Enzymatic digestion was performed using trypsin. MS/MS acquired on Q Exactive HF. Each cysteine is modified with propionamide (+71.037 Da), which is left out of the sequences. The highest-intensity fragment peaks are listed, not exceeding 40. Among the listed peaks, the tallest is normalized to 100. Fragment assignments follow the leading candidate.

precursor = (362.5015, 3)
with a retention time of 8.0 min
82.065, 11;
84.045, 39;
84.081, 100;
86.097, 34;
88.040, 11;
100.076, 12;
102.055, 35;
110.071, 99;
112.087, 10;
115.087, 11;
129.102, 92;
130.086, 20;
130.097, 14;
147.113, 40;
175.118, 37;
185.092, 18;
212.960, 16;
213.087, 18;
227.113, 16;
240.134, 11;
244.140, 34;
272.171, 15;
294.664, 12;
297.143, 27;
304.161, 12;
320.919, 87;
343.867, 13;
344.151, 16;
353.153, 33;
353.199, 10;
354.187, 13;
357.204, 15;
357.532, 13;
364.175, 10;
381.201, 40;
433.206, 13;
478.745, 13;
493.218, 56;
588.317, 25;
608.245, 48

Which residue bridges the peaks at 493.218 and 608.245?
Spacing 115.027 -> aspartate (D), residue mass 115.027.

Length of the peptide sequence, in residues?
Number of residues: 9.

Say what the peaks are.
175.118 (y1 +R) | 493.218 (y4 +SGC) | 608.245 (y5 +D) | 353.153 (y6++ +P) | 244.140 (b2 +SR) | 381.201 (b3 +H) | 297.143 (b5++ +PD) | 344.151 (y6-H2O++) | 227.113 (b2-NH3) | 364.175 (b3-NH3) | 353.199 (a3) | 88.040 (D immonium) | 110.071 (H immonium) | 112.087 (R-NH3 immonium)

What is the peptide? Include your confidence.
#1 SRHPDSGCR (99%)

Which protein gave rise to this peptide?
Ceramide-1-phosphate transfer protein (CPTP, Q0VCQ0), residues 98 to 106.

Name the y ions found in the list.
y1, y4, y5 and y6.

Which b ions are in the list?
b2, b3 and b5.

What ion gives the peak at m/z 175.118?
The peak at m/z 175.118 comes from y1, that is, the last residue (R), charge 1+.